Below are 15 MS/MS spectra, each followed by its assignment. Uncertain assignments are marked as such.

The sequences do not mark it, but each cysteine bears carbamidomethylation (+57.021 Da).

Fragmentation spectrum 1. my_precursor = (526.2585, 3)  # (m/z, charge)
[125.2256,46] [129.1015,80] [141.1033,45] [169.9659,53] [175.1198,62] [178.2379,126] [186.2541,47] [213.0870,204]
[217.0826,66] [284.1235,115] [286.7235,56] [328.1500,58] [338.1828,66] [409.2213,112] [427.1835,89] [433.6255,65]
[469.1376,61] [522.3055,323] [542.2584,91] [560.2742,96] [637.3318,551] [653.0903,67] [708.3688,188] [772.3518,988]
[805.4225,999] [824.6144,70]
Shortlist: {"KSENTPDPADLAYR": "confident"}
Peak annotations: [(175.1198, "y1"), (213.0870, "PD internal"), (217.0826, "SE internal"), (284.1235, "DPA internal"), (328.1500, "b3-NH3"), (338.1828, "y2"), (409.2213, "y3"), (522.3055, "y4"), (542.2584, "b5-H2O"), (560.2742, "b5"), (637.3318, "y5"), (708.3688, "y6"), (772.3518, "b7"), (805.4225, "y7")]

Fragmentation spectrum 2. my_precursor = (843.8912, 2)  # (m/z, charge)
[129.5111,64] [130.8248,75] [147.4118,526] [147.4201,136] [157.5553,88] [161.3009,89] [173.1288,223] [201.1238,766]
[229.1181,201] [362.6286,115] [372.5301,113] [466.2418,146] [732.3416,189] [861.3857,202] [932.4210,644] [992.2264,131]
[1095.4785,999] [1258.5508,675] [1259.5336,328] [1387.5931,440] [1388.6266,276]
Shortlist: {"SLVEYYAEHEQYR": "probable", "SIVEYYAEHEQYR": "unlikely"}
The sequence fits with Ile and with Leu.
Peak annotations for the leading candidate: [(173.1288, "a2"), (201.1238, "b2"), (229.1181, "VE internal"), (466.2418, "y3"), (732.3416, "y5"), (861.3857, "y6"), (932.4210, "y7"), (1095.4785, "y8"), (1258.5508, "y9"), (1387.5931, "y10")]

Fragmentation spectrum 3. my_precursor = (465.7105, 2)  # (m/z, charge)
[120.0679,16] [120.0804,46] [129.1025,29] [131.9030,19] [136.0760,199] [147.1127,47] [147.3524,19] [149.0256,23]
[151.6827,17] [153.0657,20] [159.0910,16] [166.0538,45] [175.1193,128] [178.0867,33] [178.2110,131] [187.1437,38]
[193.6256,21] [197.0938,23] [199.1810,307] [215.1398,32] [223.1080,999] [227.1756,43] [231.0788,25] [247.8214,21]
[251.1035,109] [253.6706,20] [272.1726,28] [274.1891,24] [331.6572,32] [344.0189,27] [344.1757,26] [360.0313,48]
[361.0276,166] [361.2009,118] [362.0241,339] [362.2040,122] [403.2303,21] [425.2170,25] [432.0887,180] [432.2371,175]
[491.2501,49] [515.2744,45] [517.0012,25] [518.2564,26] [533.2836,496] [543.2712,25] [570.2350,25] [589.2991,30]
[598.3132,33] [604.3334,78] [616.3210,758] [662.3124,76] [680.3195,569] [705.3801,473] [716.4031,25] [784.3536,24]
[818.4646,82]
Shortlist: {"SYM(ox)TAWR": "confident"}
Peak annotations: [(136.0760, "imm(Y)"), (159.0910, "imm(W)"), (175.1193, "y1"), (223.1080, "a2"), (251.1035, "b2"), (331.6572, "y5-H2O(2+)"), (344.1757, "y2-NH3"), (361.2009, "y2"), (432.2371, "y3"), (515.2744, "y4-H2O"), (533.2836, "y4"), (616.3210, "y5-CH4SO"), (662.3124, "y5-H2O"), (680.3195, "y5")]

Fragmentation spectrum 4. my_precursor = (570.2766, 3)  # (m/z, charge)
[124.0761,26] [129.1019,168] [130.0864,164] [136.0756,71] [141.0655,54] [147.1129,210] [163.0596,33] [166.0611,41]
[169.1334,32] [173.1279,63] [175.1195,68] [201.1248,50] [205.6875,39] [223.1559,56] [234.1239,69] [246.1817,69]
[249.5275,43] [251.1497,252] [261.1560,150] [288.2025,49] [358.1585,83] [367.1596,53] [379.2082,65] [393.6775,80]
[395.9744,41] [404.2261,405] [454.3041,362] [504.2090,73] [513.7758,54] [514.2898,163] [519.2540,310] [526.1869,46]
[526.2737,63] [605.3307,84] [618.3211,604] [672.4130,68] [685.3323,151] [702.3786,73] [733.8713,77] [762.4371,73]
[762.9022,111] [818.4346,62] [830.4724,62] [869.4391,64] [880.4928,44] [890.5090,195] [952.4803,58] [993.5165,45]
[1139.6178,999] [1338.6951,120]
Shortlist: {"M(ox)ENLQTASTVVDASAR": "probable"}
Peak annotations: [(175.1195, "y1"), (404.2261, "y4"), (504.2090, "b4"), (519.2540, "y5"), (618.3211, "y6"), (818.4346, "y8")]

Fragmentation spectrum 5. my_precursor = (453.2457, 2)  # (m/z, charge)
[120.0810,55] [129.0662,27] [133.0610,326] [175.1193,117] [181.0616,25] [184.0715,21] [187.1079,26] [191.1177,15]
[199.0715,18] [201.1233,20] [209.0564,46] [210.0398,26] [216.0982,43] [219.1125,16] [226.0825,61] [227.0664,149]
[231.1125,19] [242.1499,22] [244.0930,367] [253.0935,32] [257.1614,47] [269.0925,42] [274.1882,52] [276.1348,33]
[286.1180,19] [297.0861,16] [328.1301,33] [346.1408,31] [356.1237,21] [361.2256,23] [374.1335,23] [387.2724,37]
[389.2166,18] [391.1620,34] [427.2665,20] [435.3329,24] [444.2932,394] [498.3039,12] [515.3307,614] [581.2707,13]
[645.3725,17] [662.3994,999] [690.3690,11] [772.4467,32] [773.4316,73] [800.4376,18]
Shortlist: {"DQFAGLVR": "confident"}
Peak annotations: [(120.0810, "imm(F)"), (129.0662, "AG internal"), (175.1193, "y1"), (191.1177, "FA-CO internal"), (216.0982, "a2"), (219.1125, "FA internal"), (226.0825, "b2-H2O"), (227.0664, "b2-NH3"), (242.1499, "AGL internal"), (244.0930, "b2"), (257.1614, "y2-NH3"), (274.1882, "y2"), (276.1348, "QF internal"), (374.1335, "b3-NH3"), (387.2724, "y3"), (389.2166, "FAGL internal"), (391.1620, "b3"), (427.2665, "y4-NH3"), (444.2932, "y4"), (498.3039, "y5-NH3"), (515.3307, "y5"), (645.3725, "y6-NH3"), (662.3994, "y6"), (773.4316, "y7-NH3")]

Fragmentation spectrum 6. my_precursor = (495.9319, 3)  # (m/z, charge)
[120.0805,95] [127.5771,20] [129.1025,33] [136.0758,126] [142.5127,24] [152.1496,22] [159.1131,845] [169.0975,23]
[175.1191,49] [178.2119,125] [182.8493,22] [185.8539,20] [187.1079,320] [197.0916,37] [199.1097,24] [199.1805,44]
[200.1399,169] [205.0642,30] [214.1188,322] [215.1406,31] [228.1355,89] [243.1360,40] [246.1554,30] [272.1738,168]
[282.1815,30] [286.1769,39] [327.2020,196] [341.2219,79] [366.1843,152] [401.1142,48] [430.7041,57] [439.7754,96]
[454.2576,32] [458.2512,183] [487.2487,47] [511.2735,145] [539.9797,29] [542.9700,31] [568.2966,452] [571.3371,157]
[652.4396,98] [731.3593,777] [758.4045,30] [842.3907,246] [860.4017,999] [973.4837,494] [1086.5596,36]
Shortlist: {"SVVNLLEYGGAHAR": "confident"}
Peak annotations: [(136.0758, "imm(Y)"), (159.1131, "a2"), (169.0975, "b2-H2O"), (175.1191, "y1"), (187.1079, "b2"), (200.1399, "NL-CO internal"), (214.1188, "VN internal"), (215.1406, "LE-CO internal"), (228.1355, "NL internal"), (243.1360, "LE internal"), (246.1554, "y2"), (286.1769, "b3"), (327.2020, "VNL internal"), (366.1843, "y7(2+)"), (430.7041, "y8(2+)"), (454.2576, "y4"), (487.2487, "y9(2+)"), (511.2735, "y5"), (568.2966, "y6"), (731.3593, "y7"), (842.3907, "y8-H2O"), (860.4017, "y8"), (973.4837, "y9"), (1086.5596, "y10")]

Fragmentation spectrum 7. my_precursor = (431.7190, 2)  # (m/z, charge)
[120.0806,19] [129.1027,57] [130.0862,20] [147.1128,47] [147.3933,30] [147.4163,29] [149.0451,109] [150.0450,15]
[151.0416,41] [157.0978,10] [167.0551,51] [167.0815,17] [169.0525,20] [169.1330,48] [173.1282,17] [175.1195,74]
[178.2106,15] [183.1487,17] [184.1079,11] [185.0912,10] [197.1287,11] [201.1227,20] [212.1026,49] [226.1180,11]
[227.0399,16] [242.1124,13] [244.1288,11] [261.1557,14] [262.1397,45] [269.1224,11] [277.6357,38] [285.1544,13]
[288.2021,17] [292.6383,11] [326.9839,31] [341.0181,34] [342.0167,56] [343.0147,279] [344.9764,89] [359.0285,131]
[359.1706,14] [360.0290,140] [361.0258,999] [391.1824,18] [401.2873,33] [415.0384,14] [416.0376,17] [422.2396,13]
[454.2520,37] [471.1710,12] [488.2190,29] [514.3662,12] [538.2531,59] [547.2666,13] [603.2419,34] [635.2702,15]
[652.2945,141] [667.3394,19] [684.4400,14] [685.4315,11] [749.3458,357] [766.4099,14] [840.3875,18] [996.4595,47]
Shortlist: {"LPNFEDK": "confident"}
Peak annotations: [(120.0806, "imm(F)"), (129.1027, "y1-H2O"), (130.0862, "y1-NH3"), (147.1128, "y1"), (183.1487, "a2"), (244.1288, "y2-H2O"), (262.1397, "y2"), (359.1706, "PNF internal"), (391.1824, "y3"), (538.2531, "y4"), (603.2419, "PNFED internal"), (635.2702, "y5-NH3"), (652.2945, "y5"), (749.3458, "y6")]

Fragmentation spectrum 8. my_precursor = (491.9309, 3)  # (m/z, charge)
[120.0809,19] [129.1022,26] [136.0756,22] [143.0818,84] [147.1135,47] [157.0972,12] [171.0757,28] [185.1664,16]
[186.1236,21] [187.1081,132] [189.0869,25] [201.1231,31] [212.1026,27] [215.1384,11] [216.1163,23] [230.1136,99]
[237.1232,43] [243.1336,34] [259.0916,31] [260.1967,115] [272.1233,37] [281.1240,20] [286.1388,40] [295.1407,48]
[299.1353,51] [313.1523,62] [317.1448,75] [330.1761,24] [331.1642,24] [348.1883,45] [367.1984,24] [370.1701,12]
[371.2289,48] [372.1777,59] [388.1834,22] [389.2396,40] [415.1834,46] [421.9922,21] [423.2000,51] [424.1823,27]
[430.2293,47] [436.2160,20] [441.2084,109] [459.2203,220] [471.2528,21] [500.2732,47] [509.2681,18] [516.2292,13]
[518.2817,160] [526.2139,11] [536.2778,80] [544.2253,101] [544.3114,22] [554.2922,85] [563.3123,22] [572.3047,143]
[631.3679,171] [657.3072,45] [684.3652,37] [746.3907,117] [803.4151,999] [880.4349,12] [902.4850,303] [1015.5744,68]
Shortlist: {"AASTQIVGDIEELK": "confident"}
Peak annotations: [(129.1022, "y1-H2O"), (143.0818, "b2"), (147.1135, "y1"), (157.0972, "VG internal"), (171.0757, "ST-H2O internal"), (189.0869, "ST internal"), (212.1026, "b3-H2O"), (215.1384, "IE-CO internal"), (230.1136, "b3"), (243.1336, "IE internal"), (259.0916, "EE internal"), (260.1967, "y2"), (272.1233, "VGD internal"), (286.1388, "GDI internal"), (299.1353, "STQ-H2O internal"), (313.1523, "b4-H2O"), (317.1448, "STQ internal"), (331.1642, "b4"), (371.2289, "y3-H2O"), (372.1777, "IEE internal"), (388.1834, "ASTQ internal"), (389.2396, "y3"), (415.1834, "GDIE internal"), (430.2293, "STQI internal"), (441.2084, "b5-H2O"), (459.2203, "b5"), (500.2732, "y4-H2O"), (518.2817, "y4"), (544.3114, "a6"), (554.2922, "b6-H2O"), (563.3123, "y10-H2O(2+)"), (572.3047, "b6"), (631.3679, "y5"), (746.3907, "y6"), (803.4151, "y7"), (902.4850, "y8"), (1015.5744, "y9")]

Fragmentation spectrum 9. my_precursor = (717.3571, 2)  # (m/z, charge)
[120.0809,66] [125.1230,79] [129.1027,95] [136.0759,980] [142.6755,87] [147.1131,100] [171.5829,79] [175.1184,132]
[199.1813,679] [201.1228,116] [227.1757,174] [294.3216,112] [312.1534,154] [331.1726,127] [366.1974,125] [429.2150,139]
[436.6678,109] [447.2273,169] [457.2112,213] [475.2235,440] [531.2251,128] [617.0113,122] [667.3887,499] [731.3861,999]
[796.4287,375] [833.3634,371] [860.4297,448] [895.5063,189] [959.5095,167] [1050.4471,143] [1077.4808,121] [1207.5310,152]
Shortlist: {"(pyro)-QVTYVEPM(ox)GGVVR": "probable"}
Peak annotations: [(136.0759, "imm(Y)"), (175.1184, "y1"), (201.1228, "VT internal"), (312.1534, "b3"), (366.1974, "y7(2+)"), (447.2273, "a4"), (457.2112, "b4-H2O"), (475.2235, "b4"), (667.3887, "y7-CH4SO"), (731.3861, "y7"), (796.4287, "y8-CH4SO"), (860.4297, "y8"), (959.5095, "y9")]

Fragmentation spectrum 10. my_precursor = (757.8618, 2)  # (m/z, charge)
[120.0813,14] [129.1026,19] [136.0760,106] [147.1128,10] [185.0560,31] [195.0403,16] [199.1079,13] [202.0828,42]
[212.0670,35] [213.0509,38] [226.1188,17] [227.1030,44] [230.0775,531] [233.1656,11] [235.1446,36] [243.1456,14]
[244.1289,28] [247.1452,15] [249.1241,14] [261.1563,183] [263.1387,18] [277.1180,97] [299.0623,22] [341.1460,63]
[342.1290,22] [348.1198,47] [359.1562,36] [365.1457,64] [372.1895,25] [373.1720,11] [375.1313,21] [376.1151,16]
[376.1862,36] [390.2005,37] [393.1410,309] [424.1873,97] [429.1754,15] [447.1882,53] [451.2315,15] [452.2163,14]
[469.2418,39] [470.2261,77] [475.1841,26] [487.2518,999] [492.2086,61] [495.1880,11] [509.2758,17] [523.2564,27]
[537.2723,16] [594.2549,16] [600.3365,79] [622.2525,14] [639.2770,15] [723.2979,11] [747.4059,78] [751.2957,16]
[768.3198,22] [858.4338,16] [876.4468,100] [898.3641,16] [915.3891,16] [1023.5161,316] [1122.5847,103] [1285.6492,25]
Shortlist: {"DNYVFEFIPENK": "confident"}
Peak annotations: [(120.0813, "imm(F)"), (129.1026, "y1-H2O"), (136.0760, "imm(Y)"), (147.1128, "y1"), (199.1079, "PE-CO internal"), (202.0828, "a2"), (212.0670, "b2-H2O"), (213.0509, "b2-NH3"), (227.1030, "PE internal"), (230.0775, "b2"), (235.1446, "YV-CO internal"), (243.1456, "y2-H2O"), (244.1289, "y2-NH3"), (247.1452, "VF internal"), (249.1241, "FE-CO internal"), (261.1563, "y2"), (263.1387, "YV internal"), (277.1180, "FE internal"), (341.1460, "PEN internal"), (365.1457, "a3"), (372.1895, "y3-H2O"), (373.1720, "y3-NH3"), (375.1313, "b3-H2O"), (376.1151, "b3-NH3"), (376.1862, "VFE internal"), (390.2005, "y3"), (393.1410, "b3"), (424.1873, "FEF internal"), (469.2418, "y4-H2O"), (470.2261, "y4-NH3"), (475.1841, "b4-NH3"), (487.2518, "y4"), (492.2086, "b4"), (523.2564, "VFEF internal"), (537.2723, "FEFI internal"), (600.3365, "y5"), (622.2525, "b5-NH3"), (639.2770, "b5"), (747.4059, "y6"), (751.2957, "b6-NH3"), (768.3198, "b6"), (858.4338, "y7-H2O"), (876.4468, "y7"), (898.3641, "b7-NH3"), (915.3891, "b7"), (1023.5161, "y8"), (1122.5847, "y9"), (1285.6492, "y10")]

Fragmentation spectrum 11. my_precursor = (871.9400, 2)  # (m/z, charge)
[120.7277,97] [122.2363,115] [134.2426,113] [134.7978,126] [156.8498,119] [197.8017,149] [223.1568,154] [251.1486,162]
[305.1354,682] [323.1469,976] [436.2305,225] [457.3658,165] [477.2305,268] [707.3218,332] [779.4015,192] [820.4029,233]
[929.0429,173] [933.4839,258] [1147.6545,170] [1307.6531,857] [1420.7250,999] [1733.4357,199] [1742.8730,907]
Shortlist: {"NAHLCTLILTEGDSAK": "probable"}
Peak annotations: [(223.1568, "HL-CO internal"), (251.1486, "HL internal"), (305.1354, "b3-H2O"), (323.1469, "b3"), (436.2305, "b4"), (477.2305, "y5"), (707.3218, "y7"), (779.4015, "y14(2+)"), (820.4029, "y8"), (933.4839, "y9"), (1307.6531, "y12"), (1420.7250, "y13"), (1742.8730, "precursor")]

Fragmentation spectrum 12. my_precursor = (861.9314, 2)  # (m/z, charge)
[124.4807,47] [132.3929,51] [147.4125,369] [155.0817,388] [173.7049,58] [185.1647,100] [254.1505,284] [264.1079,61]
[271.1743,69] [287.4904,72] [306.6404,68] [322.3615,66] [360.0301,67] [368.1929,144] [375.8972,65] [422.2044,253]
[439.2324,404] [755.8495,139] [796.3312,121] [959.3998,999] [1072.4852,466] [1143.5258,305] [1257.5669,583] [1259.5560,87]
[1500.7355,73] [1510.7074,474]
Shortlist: {"LVPGVNAIYCCLTDK": "probable"}
Peak annotations: [(155.0817, "PG internal"), (185.1647, "a2"), (254.1505, "VPG internal"), (368.1929, "PGVN internal"), (439.2324, "PGVNA internal"), (796.3312, "y6"), (959.3998, "y7"), (1072.4852, "y8"), (1143.5258, "y9"), (1257.5669, "y10"), (1510.7074, "y13")]

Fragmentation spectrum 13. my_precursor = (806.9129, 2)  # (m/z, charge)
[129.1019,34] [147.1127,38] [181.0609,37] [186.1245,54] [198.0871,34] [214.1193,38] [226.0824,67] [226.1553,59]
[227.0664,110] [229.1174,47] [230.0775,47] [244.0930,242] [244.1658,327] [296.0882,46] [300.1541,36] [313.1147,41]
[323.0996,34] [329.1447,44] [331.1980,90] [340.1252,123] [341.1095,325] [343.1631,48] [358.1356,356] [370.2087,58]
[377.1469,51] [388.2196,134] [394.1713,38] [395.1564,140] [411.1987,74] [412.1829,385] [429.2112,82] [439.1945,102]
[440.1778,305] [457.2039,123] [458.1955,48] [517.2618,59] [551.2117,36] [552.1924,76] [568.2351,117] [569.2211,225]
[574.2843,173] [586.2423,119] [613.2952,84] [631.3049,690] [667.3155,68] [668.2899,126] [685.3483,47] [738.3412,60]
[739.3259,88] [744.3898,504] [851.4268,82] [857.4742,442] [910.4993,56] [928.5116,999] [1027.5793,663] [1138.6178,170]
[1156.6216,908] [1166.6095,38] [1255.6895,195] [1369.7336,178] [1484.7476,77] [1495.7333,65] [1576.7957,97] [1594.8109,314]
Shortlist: {"QDNVEVALLGGEGSPK": "confident"}
Peak annotations: [(129.1019, "y1-H2O"), (147.1127, "y1"), (186.1245, "NV-CO internal"), (214.1193, "NV internal"), (226.0824, "b2-H2O"), (226.1553, "y2-H2O"), (227.0664, "b2-NH3"), (229.1174, "VE internal"), (230.0775, "DN internal"), (244.0930, "b2"), (244.1658, "y2"), (300.1541, "EVA internal"), (329.1447, "DNV internal"), (331.1980, "y3"), (340.1252, "b3-H2O"), (341.1095, "b3-NH3"), (343.1631, "NVE internal"), (358.1356, "b3"), (370.2087, "y4-H2O"), (388.2196, "y4"), (429.2112, "a4"), (439.1945, "b4-H2O"), (440.1778, "b4-NH3"), (457.2039, "b4"), (517.2618, "y5"), (568.2351, "b5-H2O"), (569.2211, "b5-NH3"), (574.2843, "y6"), (586.2423, "b5"), (613.2952, "y7-H2O"), (631.3049, "y7"), (668.2899, "b6-NH3"), (738.3412, "b7-H2O"), (739.3259, "b7-NH3"), (744.3898, "y8"), (851.4268, "b8-H2O"), (857.4742, "y9"), (910.4993, "y10-H2O"), (928.5116, "y10"), (1027.5793, "y11"), (1138.6178, "y12-H2O"), (1156.6216, "y12"), (1255.6895, "y13"), (1369.7336, "y14"), (1484.7476, "y15")]

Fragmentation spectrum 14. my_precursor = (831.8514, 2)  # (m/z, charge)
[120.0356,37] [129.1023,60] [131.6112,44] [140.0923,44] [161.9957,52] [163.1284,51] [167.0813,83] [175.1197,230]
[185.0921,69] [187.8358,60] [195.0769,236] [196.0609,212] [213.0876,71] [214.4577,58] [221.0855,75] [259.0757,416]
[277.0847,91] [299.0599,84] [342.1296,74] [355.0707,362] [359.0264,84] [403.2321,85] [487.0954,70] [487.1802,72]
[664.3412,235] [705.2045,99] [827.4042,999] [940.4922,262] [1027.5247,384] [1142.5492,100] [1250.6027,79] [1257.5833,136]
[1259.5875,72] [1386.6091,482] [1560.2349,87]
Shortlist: {"EM(ox)EDDSIYNFVER": "confident"}
Peak annotations: [(175.1197, "y1"), (213.0876, "b2-CH4SO"), (259.0757, "b2-H2O"), (277.0847, "b2"), (342.1296, "b3-CH4SO"), (403.2321, "y3"), (664.3412, "y5"), (705.2045, "b6-H2O"), (827.4042, "y6"), (940.4922, "y7"), (1027.5247, "y8"), (1142.5492, "y9"), (1257.5833, "y10"), (1386.6091, "y11")]

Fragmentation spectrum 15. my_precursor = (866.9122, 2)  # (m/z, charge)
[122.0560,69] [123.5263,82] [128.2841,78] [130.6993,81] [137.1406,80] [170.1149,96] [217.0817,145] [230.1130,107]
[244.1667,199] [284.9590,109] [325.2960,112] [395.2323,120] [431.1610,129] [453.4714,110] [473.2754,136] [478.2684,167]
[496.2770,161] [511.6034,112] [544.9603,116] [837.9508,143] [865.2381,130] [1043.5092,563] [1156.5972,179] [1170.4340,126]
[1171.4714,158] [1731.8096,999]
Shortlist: {"DTMTQISNHETSQLK": "possible"}
Peak annotations: [(217.0817, "b2"), (431.1610, "b4-H2O"), (1043.5092, "y9"), (1156.5972, "y10")]

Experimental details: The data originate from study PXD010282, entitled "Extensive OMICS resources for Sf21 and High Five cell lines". Species in the dataset: Spodoptera frugiperda and Trichoplusia ni. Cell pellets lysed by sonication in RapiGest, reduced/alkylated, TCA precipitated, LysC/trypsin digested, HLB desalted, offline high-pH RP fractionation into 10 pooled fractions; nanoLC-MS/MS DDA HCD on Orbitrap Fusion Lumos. The protease used was trypsin. Processing: isotope clusters collapsed and converted to charge 1; other peaks left as measured.